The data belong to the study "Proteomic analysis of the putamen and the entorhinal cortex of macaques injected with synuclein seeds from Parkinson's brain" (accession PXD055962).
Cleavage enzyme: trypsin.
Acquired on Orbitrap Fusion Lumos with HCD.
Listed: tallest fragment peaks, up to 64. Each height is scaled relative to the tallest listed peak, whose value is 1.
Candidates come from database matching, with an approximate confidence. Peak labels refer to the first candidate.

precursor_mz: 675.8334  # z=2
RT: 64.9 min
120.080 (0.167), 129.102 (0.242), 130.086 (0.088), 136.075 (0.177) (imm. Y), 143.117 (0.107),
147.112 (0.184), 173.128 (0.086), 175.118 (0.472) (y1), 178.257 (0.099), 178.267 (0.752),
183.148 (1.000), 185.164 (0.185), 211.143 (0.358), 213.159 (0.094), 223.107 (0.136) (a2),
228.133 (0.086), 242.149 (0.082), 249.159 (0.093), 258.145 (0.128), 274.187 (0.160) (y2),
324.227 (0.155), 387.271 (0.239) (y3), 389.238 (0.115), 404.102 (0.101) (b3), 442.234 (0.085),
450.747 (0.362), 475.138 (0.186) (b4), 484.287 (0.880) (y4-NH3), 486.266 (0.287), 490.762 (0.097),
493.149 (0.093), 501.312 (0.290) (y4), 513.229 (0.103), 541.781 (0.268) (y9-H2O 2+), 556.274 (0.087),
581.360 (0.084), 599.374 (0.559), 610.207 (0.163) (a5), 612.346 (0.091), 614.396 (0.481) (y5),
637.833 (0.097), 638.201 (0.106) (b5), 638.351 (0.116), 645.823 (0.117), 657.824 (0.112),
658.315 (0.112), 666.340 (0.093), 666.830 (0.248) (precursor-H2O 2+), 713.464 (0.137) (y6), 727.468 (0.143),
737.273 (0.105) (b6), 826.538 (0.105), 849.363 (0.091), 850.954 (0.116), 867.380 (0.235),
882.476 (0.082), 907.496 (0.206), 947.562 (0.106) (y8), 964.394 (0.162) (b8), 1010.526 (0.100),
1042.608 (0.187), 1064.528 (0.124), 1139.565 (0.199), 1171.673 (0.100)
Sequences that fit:
1. SYEAYVLNIVR, carrying an aluminium ion in place of three protons (+23.958 Da) at an undetermined site, probability 90%
Protein match: Sodium/potassium-transporting ATPase subunit beta (ATP1B1, A0A096MRZ6)